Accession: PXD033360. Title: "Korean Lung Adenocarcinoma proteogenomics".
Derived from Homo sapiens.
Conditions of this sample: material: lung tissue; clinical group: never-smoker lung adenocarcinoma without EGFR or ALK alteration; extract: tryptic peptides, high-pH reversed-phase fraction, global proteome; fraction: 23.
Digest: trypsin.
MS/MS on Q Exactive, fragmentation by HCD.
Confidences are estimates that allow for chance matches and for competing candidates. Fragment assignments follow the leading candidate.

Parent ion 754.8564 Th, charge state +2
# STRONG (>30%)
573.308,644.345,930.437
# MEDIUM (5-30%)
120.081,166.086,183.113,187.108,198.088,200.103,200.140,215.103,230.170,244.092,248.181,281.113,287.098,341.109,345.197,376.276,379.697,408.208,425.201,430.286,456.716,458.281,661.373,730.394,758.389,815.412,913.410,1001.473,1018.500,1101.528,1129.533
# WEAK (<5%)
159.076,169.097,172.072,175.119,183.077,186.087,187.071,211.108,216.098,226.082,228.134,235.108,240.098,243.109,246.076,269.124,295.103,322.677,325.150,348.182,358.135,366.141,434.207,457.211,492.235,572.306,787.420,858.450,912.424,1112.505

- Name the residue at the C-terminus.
  Phenylalanine (F)

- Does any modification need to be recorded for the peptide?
  Yes, namely a TMT 6/10/11-plex tag on the N-terminus.

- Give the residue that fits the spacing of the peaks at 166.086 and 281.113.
  Spacing 115.027 -> aspartate (D), residue mass 115.027.

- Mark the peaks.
  166.09	y(1)
281.11	y(2)
345.20	b(1)
458.28	b(2)
573.31	b(3)
644.35	b(4)
758.39	b(5)
815.41	b(6)
930.44	b(7)
1001.47	b(8)
1129.53	b(9)
912.42	b(7)-H2O
913.41	b(7)-NH3
1112.51	b(9)-NH3
430.29	a(2)
730.39	a(5)
787.42	a(6)
159.08	internal-DA-CO
172.07	internal-NG
186.09	internal-AN
187.07	internal-DA
187.11	internal-VD-CO
200.10	internal-AQ
200.14	internal-QV-CO
215.10	internal-VD
228.13	internal-QV
243.11	internal-ANG
244.09	internal-GDA
287.10	internal-NGD
358.14	internal-DANG
120.08	immonium F
230.17	tag ion

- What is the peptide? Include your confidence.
    (+229.16)-DLDANGDAQVDF (confidence 99%)